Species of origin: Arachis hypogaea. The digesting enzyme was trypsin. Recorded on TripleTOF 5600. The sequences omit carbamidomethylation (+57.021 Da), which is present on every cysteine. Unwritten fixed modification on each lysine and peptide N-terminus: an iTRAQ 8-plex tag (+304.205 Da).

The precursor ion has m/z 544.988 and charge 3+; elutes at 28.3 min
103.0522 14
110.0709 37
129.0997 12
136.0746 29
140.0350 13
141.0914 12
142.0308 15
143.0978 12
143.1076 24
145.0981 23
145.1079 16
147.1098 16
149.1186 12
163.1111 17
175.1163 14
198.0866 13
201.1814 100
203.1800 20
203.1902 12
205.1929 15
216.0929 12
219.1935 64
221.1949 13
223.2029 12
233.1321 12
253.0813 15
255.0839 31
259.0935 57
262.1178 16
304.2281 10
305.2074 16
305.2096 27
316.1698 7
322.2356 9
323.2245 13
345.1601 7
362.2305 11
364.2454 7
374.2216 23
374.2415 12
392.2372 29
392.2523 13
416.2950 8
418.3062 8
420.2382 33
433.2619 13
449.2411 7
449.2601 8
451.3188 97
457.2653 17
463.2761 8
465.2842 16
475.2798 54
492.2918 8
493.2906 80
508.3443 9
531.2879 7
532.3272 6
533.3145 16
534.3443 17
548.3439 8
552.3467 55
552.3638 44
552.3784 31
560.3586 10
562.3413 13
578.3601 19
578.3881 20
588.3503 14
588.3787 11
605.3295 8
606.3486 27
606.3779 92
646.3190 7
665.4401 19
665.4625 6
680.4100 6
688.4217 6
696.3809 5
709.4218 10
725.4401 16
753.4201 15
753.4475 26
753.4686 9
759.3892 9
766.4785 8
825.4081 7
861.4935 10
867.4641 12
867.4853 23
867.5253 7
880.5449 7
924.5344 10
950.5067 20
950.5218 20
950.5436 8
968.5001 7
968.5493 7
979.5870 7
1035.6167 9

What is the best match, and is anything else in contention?
STLFNTLTK (confidence 99%)

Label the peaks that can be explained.
| m/z | ion |
|---|---|
| 451.3188 | y1 |
| 606.3779 | b3 |
| 493.2906 | b2 |
| 475.2798 | b2-H2O |
| 552.3638 | y2 |
| 392.2372 | b1 |
| 305.2096 | tag ion |
| 753.4475 | b4 |
| 867.4853 | b5 |
| 578.3881 | a3 |
| 950.5218 | b6-H2O |
| 665.4401 | y3 |
| 534.3443 | y2-H2O |
| 465.2842 | a2 |
| 725.4401 | a4 |
| 562.3413 | y7-NH3++ |
| 588.3787 | b3-H2O |
| 766.4785 | y4 |
| 968.5493 | b6 |
| 364.2454 | a1 |
| 880.5449 | y5 |

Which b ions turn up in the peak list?
b1, b2, b3, b4, b5 and b6.

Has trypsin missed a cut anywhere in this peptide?
No, none.